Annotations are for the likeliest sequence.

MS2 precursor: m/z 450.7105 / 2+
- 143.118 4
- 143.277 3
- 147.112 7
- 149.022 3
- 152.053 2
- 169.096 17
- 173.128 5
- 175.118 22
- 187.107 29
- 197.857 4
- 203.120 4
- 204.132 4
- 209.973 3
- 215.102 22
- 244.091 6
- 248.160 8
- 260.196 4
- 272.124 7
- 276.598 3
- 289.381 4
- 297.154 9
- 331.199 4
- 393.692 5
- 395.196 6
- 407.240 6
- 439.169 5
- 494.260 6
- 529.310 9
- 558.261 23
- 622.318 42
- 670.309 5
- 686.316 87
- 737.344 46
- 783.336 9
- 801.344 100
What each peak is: 147.112 -> y1+; 248.160 -> y2+; 395.196 -> y3+; 558.261 -> y4+; 686.316 -> y6+; 801.344 -> y7+; 215.102 -> b2+; 272.124 -> b3+; 331.199 -> y3-CH4SO+; 494.260 -> y4-CH4SO+; 622.318 -> y6-CH4SO+; 737.344 -> y7-CH4SO+; 783.336 -> y7-H2O+; 187.107 -> a2+; 244.091 -> int(DGA)
Best match: VDGAYM[Oxidation]TK
Confidence in the match: very strong, 99%
Chemical formula: C38H61N9O14S | Share of listed intensity explained: 77% | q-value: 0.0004 | Protein's organism: Homo sapiens

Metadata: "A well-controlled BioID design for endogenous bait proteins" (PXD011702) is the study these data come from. Taxonomy: Homo sapiens. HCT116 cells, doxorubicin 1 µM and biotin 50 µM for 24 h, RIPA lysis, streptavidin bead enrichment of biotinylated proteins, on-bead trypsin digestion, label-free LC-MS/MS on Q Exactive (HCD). The sample: strain: HCT116; material: cells; treatment: doxorubicin and biotin; dose: doxorubicin 1 µM; biotin 50 µM; time: 24 h; medium: McCoy's 5A with dialyzed FBS; extract: streptavidin enrichment of biotinylated proteins. Peptides were produced with trypsin as the protease. What were the spectra measured on? Q Exactive. Note that fragments of known charge are reported as if singly charged.